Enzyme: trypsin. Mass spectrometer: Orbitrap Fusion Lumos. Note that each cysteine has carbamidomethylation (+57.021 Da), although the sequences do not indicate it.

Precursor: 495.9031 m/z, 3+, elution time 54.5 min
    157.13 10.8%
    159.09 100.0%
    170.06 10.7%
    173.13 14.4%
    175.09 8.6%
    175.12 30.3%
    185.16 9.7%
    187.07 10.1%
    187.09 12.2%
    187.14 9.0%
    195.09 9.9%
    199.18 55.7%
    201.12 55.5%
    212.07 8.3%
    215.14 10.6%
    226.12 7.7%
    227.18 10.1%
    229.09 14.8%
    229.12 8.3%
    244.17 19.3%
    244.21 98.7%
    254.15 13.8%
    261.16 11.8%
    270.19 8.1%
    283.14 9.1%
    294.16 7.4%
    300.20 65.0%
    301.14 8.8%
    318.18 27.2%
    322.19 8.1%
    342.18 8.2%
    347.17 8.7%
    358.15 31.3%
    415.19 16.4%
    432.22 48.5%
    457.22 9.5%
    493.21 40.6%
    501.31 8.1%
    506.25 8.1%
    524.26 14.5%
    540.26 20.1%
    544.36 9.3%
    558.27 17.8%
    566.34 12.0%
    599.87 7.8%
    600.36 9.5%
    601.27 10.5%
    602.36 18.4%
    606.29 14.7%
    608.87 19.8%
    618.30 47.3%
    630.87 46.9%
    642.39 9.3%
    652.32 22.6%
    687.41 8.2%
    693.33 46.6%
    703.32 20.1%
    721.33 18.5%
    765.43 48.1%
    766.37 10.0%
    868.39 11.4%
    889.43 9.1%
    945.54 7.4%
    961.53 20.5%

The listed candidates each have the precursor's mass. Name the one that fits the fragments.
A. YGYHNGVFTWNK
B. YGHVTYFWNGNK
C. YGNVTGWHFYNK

B (YGHVTYFWNGNK). Match counts for b and y ions: 1 for A, 9 for B and 1 for C.

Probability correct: 99%
Ions assigned: imm(W) (159.09), y4+ (432.22), y5+ (618.30), b3+ (358.15), y3+ (318.18), b6-H2O+ (703.32), b5-H2O+ (540.26), b6+ (721.33), b5+ (558.27), y4-NH3+ (415.19), y2+ (261.16), b7+ (868.39), y5-NH3+ (601.27), b4+ (457.22), y5-NH3++ (301.14), internal GHV (294.16)